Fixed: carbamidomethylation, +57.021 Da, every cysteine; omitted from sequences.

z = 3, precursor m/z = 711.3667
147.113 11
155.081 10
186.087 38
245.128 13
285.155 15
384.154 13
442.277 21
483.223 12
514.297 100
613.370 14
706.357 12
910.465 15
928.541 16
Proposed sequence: GQVLVDM(ox)M(ox)AGIGPFAVPAAQK
Certainty: fairly confident
Modifications: oxidation on M7 and oxidation on M8 | Precursor mass error: -1.1 ppm | Explained intensity: 69% | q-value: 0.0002 | From protein: tRNA (guanine(37)-N1)-methyltransferase (CHLRE_16g672041v5, A0A2K3CU03) | Precursor neutral mass: 2131.078 Da | Order not fixed by the main ion series: G1-Q2, L4-A15, P17-Q20
Fragment matches:
147.113 11 y1
155.081 10 GP internal
186.087 38 b2
245.128 13 PF internal
285.155 15 b3
384.154 13 unassigned
442.277 21 unassigned
483.223 12 unassigned
514.297 100 y5
613.370 14 y6
706.357 12 unassigned
910.465 15 unassigned
928.541 16 unassigned

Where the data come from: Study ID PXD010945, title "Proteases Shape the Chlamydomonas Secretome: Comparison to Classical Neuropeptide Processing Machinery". Organism of origin: Chlamydomonas reinhardtii. Proteins were digested with trypsin. The instrument in this experiment was Orbitrap Fusion.